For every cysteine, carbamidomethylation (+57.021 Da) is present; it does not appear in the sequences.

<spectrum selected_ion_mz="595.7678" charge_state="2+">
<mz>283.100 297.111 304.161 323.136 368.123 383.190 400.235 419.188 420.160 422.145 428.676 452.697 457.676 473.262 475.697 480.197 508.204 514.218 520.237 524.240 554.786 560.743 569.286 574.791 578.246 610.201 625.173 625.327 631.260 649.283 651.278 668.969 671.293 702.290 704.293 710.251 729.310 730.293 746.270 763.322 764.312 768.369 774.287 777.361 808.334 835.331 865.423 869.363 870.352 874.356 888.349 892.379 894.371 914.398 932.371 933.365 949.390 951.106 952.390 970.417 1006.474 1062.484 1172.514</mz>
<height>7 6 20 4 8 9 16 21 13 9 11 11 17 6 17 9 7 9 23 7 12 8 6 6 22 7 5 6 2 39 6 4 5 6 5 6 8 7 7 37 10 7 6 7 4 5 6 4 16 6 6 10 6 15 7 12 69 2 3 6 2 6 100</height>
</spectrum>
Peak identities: [(304.161, "y2 +ER"), (419.188, "y3 +D"), (520.237, "y4 +T"), (649.283, "y5 +E"), (763.322, "y6 +N"), (892.379, "y7 +E"), (949.390, "y8 +G"), (1062.484, "y9 +I"), (671.293, "b6"), (631.260, "y5-18"), (874.356, "y7-18"), (932.371, "y8-17"), (524.240, "b5-18"), (869.363, "b8-18"), (870.352, "b8-17")]
Likeliest peptide: QIGENETDER, probability 0.99
Elemental formula: C46H75N15O22
Matched intensity: 36%
Backbone bonds with an ion: 8 of 9
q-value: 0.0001
Protein's organism: Homo sapiens
Order not shown by the fragments: E9-R10

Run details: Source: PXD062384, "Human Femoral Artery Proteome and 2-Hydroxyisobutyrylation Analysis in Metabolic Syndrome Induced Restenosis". The sample derives from Homo sapiens. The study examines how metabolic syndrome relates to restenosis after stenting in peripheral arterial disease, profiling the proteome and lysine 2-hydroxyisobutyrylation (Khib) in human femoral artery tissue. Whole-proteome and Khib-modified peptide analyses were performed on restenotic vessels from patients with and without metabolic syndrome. Tissue ground in liquid nitrogen, lysed in Triton X-100 buffer with protease inhibitors, acetone precipitated, trypsin digested, reduced and alkylated, desalted on Strata X SPE; Khib peptide enrichment for the modification analysis; timsTOF Pro LC-MS/MS. Digestion of the proteins employed trypsin. The measurements were made on timsTOF Pro. Fragment m/z values are singly charged equivalents where a charge could be assigned, and as recorded otherwise.